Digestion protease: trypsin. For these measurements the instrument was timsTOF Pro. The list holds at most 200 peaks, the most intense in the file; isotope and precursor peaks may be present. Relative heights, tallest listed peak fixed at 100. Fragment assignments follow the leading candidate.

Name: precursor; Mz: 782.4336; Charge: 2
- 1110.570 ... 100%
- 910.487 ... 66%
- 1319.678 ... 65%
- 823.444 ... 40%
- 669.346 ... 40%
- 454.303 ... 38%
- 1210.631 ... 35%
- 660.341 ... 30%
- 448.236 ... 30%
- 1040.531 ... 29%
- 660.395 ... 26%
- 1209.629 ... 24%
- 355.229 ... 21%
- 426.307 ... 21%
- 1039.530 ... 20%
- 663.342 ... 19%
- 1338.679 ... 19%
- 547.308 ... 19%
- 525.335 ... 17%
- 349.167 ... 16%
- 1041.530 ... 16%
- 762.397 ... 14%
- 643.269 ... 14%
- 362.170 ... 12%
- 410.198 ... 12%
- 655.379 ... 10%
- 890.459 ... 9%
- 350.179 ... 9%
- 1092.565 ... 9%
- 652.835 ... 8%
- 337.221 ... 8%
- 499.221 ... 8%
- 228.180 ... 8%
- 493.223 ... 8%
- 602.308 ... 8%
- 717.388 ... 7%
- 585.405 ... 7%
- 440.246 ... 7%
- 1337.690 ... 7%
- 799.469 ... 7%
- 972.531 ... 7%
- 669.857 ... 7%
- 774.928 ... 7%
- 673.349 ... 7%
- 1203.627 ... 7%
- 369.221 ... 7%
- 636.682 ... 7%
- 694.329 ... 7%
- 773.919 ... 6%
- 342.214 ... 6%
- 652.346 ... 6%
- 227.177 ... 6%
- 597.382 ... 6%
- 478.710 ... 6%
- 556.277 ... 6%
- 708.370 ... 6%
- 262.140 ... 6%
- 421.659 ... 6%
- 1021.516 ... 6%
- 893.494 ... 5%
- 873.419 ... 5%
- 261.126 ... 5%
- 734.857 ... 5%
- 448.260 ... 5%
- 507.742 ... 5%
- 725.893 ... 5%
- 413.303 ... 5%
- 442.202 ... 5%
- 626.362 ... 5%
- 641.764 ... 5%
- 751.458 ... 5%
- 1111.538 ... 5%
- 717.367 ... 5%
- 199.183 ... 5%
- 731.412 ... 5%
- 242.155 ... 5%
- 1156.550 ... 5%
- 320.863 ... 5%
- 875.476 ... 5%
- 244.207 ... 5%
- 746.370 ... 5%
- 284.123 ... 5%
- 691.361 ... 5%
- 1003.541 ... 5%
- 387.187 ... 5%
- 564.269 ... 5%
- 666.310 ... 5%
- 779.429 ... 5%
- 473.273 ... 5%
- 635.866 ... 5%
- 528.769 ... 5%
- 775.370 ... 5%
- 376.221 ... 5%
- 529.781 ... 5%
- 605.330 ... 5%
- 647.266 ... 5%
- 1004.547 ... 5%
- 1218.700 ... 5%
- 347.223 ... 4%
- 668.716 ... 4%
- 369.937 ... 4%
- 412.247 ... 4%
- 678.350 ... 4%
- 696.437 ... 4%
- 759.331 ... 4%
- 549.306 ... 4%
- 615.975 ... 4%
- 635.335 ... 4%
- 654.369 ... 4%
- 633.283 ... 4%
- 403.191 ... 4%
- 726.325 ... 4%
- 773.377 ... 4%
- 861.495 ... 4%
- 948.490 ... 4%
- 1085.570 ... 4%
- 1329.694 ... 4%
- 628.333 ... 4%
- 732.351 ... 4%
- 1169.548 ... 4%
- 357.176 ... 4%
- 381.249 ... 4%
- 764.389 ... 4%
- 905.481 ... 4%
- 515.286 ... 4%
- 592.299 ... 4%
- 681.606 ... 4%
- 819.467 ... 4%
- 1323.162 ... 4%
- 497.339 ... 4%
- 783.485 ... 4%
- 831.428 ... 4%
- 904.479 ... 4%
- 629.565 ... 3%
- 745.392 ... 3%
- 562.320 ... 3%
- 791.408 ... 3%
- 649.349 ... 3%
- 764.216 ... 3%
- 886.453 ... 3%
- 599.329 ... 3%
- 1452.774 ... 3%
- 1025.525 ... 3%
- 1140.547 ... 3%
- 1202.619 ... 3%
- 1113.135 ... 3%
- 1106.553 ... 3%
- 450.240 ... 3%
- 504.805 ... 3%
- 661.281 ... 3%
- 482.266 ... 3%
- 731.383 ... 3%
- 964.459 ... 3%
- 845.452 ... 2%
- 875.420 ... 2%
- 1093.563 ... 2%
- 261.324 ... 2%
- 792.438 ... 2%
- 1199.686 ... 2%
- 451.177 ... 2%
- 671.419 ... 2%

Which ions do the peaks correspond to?
y10 (1110.570), y8 (910.487), y12-H2O (1319.678), y7 (823.444), y12++ (669.346), b4 (454.303), y11 13C (1210.631), y12-H2O++ (660.341), y4 (448.236), y6 (660.395), y11 (1209.629), b3 (355.229), a4 (426.307), y9 (1039.530), y5 (547.308), b5 (525.335), y3 (349.167), y10-H2O (1092.565), b3-H2O (337.221), y13-NH3++ (717.388), y12 (1337.690), prec-NH3++ (773.919), b2 (227.177), y2 (262.140), y9-H2O (1021.516), y13++ (725.893), a2 (199.183), int VAES (387.187), int YLV (376.221), y11++ (605.330), b6 (654.369), b8 13C (905.481), b8 (904.479), b8-H2O (886.453), y10-H2O 13C (1093.563)

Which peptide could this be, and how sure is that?
#1 ILQVAESYLVVSDK: near certain, 99%